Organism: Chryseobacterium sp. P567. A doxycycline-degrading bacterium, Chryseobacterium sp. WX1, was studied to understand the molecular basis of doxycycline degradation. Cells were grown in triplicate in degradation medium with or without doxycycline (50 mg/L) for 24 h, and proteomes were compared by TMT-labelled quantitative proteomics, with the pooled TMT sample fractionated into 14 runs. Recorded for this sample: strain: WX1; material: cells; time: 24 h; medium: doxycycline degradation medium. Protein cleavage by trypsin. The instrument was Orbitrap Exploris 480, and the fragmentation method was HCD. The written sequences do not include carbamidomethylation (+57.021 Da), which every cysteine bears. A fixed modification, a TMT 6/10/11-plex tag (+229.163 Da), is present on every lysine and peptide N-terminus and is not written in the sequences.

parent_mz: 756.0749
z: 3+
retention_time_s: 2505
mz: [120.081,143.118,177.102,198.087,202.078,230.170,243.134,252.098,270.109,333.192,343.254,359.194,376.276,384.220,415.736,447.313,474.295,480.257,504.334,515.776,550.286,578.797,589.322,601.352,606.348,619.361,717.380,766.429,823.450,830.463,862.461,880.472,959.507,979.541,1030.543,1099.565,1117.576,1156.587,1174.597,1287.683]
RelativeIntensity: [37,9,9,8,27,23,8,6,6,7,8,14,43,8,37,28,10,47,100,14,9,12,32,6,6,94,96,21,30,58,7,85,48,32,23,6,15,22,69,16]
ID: IMDQLEASGIVGGFN(deam)GAK
Probability correct: 0.99
Other candidates: -
Mods: deamidation on N15 | Calculated monoisotopic mass: 2265.2081 Da | Precursor error: -2.3 ppm | Cleavages seen: 17 of 17 | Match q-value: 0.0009
Ions assigned:
immonium F 120.081
tag ion 230.170
int(LE) 243.134
b1+ 343.254
y1+ 376.276
y2+ 447.313
b2+ 474.295
y3+ 504.334
b3+ 589.322
y4-H2O+ 601.352
y4+ 619.361
b4+ 717.380
y5+ 766.429
y6+ 823.450
b5+ 830.463
y7+ 880.472
b6+ 959.507
y8+ 979.541
b7+ 1030.543
b8-H2O+ 1099.565
b8+ 1117.576
b9-H2O+ 1156.587
b9+ 1174.597
b10+ 1287.683